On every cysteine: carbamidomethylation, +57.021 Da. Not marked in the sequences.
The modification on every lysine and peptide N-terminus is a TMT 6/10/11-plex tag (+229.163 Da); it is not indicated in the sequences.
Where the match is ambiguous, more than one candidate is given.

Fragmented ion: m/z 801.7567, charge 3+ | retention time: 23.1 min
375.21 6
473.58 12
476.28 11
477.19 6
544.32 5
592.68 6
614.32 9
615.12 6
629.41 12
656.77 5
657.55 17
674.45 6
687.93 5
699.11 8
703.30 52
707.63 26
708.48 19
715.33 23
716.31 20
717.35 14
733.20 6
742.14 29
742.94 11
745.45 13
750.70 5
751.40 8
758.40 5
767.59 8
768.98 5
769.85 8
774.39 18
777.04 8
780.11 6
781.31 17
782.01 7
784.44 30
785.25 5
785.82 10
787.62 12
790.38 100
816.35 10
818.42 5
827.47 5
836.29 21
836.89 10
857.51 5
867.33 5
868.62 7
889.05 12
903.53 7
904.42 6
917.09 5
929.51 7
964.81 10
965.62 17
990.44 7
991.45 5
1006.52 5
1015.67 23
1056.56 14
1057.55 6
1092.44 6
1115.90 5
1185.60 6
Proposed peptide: LEAAWQQQQTSSTPAATVTR, highly likely, 90%
PTMs: only the fixed ones
Theoretical neutral mass: 2402.2393 Da
Share of listed intensity explained: 18%
Bonds covered: 8 of 19
From protein: Transcriptional regulatory protein YpdB (ypdB, P0AE40)
Order not shown by the fragments: L1-A4, W5-Q7, Q8-T10, P14-A16, V18-R20
Assigned peaks:
m/z 375.21: y3
m/z 476.28: y4
m/z 715.33: y7
m/z 816.35: y8
m/z 903.53: y9
m/z 990.44: y10
m/z 674.45: y13^2+
m/z 614.32: b4
m/z 1056.56: b7
m/z 707.63: b10^2+
m/z 964.81: b16^2+
m/z 991.45: y10 M+1
m/z 1057.55: b7 M+1

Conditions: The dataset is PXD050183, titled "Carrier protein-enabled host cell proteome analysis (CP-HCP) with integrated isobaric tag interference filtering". The biological material was derived from Escherichia coli. The protein sample was treated with trypsin for digestion. Acquired on Orbitrap Fusion with CID. Fragments were measured at unit resolution, so match them within 0.5 m/z.